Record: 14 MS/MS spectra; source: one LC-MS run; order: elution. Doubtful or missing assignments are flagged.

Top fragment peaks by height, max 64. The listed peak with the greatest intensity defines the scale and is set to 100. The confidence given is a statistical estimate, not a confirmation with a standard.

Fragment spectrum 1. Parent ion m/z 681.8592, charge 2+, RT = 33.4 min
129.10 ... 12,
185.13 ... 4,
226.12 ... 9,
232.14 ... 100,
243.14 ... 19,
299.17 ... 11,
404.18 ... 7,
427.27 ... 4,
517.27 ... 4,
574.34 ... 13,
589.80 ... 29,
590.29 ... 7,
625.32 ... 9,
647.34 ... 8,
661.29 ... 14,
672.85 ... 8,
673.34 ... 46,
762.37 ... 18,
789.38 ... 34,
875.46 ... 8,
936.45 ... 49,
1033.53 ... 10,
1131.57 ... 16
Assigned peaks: 232.14 (y2), 404.18 (y4), 661.29 (y6), 789.38 (y7), 936.45 (y8), 589.80 (y10²⁺), 625.32 (y11²⁺), 185.13 (b2), 299.17 (b3), 427.27 (b4), 574.34 (b5), 1131.57 (b10), 672.85 (precursor-H2O²⁺), 673.34 (precursor-NH3²⁺), 243.14 (int NK)
Best hit: LANKFKQEGN[+0.9840]GR (near certain, 99%)
Modified residues: deamidation on N10; Share of listed intensity explained: 83%; Cleavages seen: 8 of 11; Measured neutral mass: 1361.704 Da

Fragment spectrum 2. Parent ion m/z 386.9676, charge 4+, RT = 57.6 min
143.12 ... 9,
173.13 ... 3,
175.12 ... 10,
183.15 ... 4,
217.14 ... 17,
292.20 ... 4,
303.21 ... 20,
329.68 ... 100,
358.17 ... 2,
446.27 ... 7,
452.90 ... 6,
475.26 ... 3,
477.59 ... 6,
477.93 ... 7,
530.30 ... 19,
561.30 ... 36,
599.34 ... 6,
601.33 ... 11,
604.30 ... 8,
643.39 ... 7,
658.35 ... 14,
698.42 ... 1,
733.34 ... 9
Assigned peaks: 175.12 (y1), 303.21 (y2), 475.26 (y4), 604.30 (y5), 733.34 (y6), 477.59 (y12³⁺), 358.17 (y6-H2O²⁺), 477.93 (y12³⁺ M+1)
Best hit: ILREVTVEEGDKR selected as M+1 (near certain, 99%)
Modified residues: none; Share of listed intensity explained: 21%; Cleavages seen: 6 of 12; Measured neutral mass: 1543.841 Da (M+1 peak)

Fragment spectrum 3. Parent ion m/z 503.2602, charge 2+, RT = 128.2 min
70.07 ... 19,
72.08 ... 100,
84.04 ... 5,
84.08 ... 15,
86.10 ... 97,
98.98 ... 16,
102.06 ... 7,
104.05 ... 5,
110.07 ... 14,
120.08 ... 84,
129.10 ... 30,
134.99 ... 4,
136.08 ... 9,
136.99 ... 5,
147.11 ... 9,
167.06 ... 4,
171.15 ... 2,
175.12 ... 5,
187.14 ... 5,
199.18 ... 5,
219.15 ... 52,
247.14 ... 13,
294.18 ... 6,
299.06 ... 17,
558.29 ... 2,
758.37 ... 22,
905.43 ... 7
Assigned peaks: 147.11 (y1), 294.18 (y2), 558.29 (y4), 758.37 (y6), 905.43 (y7), 247.14 (b2), 129.10 (y1-H2O), 219.15 (a2), 72.08 (imm. V), 84.04 (imm. E-H2O), 84.08 (imm. K-NH3), 102.06 (imm. E), 120.08 (imm. F), 136.08 (imm. Y)
Best hit: VFAETYFK selected as M+1 (very likely, 85%)
Modified residues: none; Share of listed intensity explained: 65%; Cleavages seen: 5 of 7; Measured neutral mass: 1004.506 Da (M+1 peak)

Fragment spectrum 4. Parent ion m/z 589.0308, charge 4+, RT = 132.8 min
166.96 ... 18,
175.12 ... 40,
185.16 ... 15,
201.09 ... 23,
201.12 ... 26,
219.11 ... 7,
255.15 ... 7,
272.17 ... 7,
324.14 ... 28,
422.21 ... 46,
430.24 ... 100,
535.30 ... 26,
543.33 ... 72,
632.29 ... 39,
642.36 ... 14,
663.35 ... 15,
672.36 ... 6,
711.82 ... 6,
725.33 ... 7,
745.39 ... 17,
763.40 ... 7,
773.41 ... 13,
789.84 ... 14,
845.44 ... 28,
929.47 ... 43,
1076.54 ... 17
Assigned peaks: 175.12 (y1), 272.17 (y2), 430.24 (y4), 543.33 (y5), 672.36 (y6), 773.41 (y7), 324.14 (b2), 632.29 (b11²⁺), 725.33 (b12²⁺), 789.84 (b13²⁺), 255.15 (y2-NH3), 201.12 (int LS)
Best hit: HWVNPQGHSYGWETELSAPR selected as M+2 (very likely, 85%)
Modified residues: none; Share of listed intensity explained: 56%; Cleavages seen: 9 of 19; Measured neutral mass: 2352.094 Da (M+2 peak)

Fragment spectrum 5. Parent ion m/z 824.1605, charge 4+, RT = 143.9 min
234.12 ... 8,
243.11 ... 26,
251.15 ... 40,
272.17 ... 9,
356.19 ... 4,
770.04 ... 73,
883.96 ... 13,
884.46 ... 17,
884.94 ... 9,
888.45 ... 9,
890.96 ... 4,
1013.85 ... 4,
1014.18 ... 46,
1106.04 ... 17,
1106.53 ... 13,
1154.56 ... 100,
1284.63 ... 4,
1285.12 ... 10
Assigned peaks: 1154.56 (y20²⁺), 770.04 (y20³⁺), 1284.63 (y22²⁺), 243.11 (b3), 356.19 (b4), 1106.04 (b21²⁺)
Best hit: GNALVGVNPYPPTMIGYNTHNQNPPRDLDK selected as M+1 (toss-up, 55%)
Measured neutral mass: 3292.613 Da (M+1 peak)

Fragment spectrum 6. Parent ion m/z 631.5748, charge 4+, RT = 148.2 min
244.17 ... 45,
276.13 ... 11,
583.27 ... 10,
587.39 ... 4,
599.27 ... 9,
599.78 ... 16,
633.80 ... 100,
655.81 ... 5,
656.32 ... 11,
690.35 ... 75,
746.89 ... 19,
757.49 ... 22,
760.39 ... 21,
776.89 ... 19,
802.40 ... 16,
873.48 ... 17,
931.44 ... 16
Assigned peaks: 244.17 (y2), 802.40 (y8), 931.44 (y9), 633.80 (b11²⁺), 690.35 (b12²⁺), 746.89 (b13²⁺)
Best hit: VRSEVNEHTVDLIVEDEGSGIPK selected as M+1 (very likely, 90%)
Modified residues: none; Share of listed intensity explained: 65%; Cleavages seen: 6 of 22; Measured neutral mass: 2522.270 Da (M+1 peak)

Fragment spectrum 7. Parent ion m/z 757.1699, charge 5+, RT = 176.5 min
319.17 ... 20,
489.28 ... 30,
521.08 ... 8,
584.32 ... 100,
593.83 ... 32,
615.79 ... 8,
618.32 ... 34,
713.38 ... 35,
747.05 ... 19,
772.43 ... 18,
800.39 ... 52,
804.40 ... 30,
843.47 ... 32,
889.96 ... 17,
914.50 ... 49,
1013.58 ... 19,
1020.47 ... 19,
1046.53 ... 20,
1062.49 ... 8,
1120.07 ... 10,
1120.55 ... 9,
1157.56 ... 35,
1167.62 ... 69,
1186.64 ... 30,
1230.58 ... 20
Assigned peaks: 489.28 (y4), 618.32 (y5), 804.40 (y6), 1062.49 (y8), 1230.58 (y10), 615.79 (y10²⁺), 800.39 (b7)
Best hit: YSDHIALPIQLPKEQAATEGEEQPAEEWETVNR selected as M+3 (toss-up, 55%)
Measured neutral mass: 3780.813 Da (M+3 peak)

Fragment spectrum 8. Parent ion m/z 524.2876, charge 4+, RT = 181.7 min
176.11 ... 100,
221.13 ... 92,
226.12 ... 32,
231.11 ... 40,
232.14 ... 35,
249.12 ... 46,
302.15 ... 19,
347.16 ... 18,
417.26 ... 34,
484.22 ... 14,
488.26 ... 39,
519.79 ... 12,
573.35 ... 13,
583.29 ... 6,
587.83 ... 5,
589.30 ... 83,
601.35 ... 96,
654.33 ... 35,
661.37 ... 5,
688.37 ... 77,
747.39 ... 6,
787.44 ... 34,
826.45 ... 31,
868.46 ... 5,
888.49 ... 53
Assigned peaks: 232.14 (y2), 347.16 (y3), 484.22 (y4), 583.29 (y5), 654.33 (y6), 868.46 (y8), 747.39 (y14²⁺), 488.26 (b4), 601.35 (b5), 826.45 (b7), 573.35 (a5)
Best hit: RSMILPQMVGLTIAVHN[+0.9840]GR (very likely, 90%)
Modified residues: deamidation on N17; Share of listed intensity explained: 32%; Cleavages seen: 9 of 18; Measured neutral mass: 2093.121 Da

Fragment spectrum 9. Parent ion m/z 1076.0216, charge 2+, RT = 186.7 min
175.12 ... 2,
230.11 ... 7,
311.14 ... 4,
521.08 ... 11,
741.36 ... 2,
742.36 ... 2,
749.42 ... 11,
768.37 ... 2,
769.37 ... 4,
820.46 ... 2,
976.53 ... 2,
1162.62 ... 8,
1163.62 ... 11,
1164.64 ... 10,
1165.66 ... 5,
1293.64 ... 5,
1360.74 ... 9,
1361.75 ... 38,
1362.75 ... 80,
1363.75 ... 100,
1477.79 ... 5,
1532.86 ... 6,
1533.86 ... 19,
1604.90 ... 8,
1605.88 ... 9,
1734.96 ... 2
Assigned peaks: 749.42 (y6), 820.46 (y7), 976.53 (y9), 1162.62 (y11), 1293.64 (y12), 1477.79 (y14), 1163.62 (y11 M+1)
Best hit: YTMEFALMADGVAPKDVYK selected as M+2 (very likely, 85%)
Modified residues: none; Share of listed intensity explained: 12%; Cleavages seen: 6 of 18; Measured neutral mass: 2150.029 Da (M+2 peak)

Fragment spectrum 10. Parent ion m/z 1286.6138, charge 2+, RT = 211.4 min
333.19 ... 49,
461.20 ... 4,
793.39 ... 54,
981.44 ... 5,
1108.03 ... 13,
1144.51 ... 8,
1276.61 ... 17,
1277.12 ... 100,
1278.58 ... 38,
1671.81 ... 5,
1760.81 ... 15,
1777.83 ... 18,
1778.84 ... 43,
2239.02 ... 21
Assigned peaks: 333.19 (y2), 793.39 (y6), 981.44 (y8), 1144.51 (y9), 1777.83 (b16), 1760.81 (b16-NH3), 1276.61 (precursor-H2O²⁺), 1277.12 (precursor-NH3²⁺), 461.20 (int PYAE), 1778.84 (b16 M+1)
Best hit: QLDLSLDDAREAVYGMPYAEWK selected as M+2 (long shot, 25%); QIDLSLDDAREAVYGMPYAEWK selected as M+2 (long shot, 25%); QVELSLDDAREAVYGMPYAEWK selected as M+2 (long shot, 10%)
Measured neutral mass: 2571.213 Da (M+2 peak)

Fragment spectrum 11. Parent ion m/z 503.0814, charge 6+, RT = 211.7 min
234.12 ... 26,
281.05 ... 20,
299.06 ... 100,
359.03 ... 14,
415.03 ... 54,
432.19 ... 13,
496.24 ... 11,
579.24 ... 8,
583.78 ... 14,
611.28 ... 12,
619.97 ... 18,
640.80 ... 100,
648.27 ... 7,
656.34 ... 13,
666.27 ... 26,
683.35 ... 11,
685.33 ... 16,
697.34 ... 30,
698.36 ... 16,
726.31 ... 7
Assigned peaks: 611.28 (y5), 726.31 (y6), 432.19 (y7²⁺), 496.24 (y8²⁺), 685.33 (y11²⁺), 619.97 (y15³⁺), 579.24 (b5), 648.27 (b6-H2O)
Best hit: KGDYDSINFINNFLHQIKHDGTYDR selected as M+3 (toss-up, 60%); KGDYDSLNFINNFLHQIKHDGTYDR selected as M+3 (long shot, 25%)
Measured neutral mass: 3012.445 Da (M+3 peak)

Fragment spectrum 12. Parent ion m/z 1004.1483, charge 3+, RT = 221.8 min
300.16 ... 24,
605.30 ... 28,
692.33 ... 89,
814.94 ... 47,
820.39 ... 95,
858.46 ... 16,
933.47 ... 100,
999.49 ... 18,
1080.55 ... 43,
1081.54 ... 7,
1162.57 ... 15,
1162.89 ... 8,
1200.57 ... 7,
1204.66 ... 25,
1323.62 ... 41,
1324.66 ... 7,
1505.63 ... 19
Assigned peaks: 605.30 (y5), 692.33 (y6), 820.39 (y7), 933.47 (y8), 1080.55 (y9), 1323.62 (y11)
Best hit: AAGFDGVEIHGAN[+0.9840]GYLLDQFLQSSTNQR selected as M+1 (toss-up, 60%)
Measured neutral mass: 3009.423 Da (M+1 peak)

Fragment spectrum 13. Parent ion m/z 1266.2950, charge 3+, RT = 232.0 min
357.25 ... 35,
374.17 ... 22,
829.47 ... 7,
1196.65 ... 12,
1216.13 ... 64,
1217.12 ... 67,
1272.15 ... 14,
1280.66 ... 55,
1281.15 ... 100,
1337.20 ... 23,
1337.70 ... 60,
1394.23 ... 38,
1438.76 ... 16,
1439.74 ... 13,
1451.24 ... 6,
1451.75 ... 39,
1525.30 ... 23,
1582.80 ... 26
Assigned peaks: 357.25 (y3), 829.47 (y8), 1196.65 (y12), 1438.76 (y15), 1216.13 (y24²⁺), 1280.66 (y25²⁺), 1337.20 (y26²⁺), 1451.24 (y28²⁺), 374.17 (b3), 1272.15 (y25-NH3²⁺), 1337.70 (y26²⁺ M+1), 1451.75 (y28²⁺ M+1)
Best hit: MLEEQDFDLIEPVFFTTSNVGGQGPNVGKDTAPLK selected as M+3 (very likely, 85%)
Modified residues: none; Share of listed intensity explained: 57%; Cleavages seen: 9 of 34; Measured neutral mass: 3795.863 Da (M+3 peak)

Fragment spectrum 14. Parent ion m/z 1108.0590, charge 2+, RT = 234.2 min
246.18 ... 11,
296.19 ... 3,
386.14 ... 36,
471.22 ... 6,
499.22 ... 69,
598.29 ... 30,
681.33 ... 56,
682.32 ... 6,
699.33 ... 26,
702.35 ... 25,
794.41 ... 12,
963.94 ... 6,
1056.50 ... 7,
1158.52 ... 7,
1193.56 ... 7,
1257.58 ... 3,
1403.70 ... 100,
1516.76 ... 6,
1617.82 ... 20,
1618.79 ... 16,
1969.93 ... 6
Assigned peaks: 246.18 (y2), 1056.50 (y9), 1193.56 (y10), 1403.70 (y12), 702.35 (y12²⁺), 1516.76 (y13), 1617.82 (y14), 386.14 (b3), 499.22 (b4), 598.29 (b5), 699.33 (b6), 1969.93 (b17), 681.33 (b6-H2O), 794.41 (b7-H2O), 471.22 (a4)
Best hit: C[+39.9949]LELVTLPIHSEC[+57.0215]TYAVVK (toss-up, 40%)
Measured neutral mass: 2214.103 Da

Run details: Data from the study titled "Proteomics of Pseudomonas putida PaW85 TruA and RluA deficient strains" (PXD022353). The analysed material came from Pseudomonas putida KT2440. The protease used was trypsin. Measured on LTQ Orbitrap XL.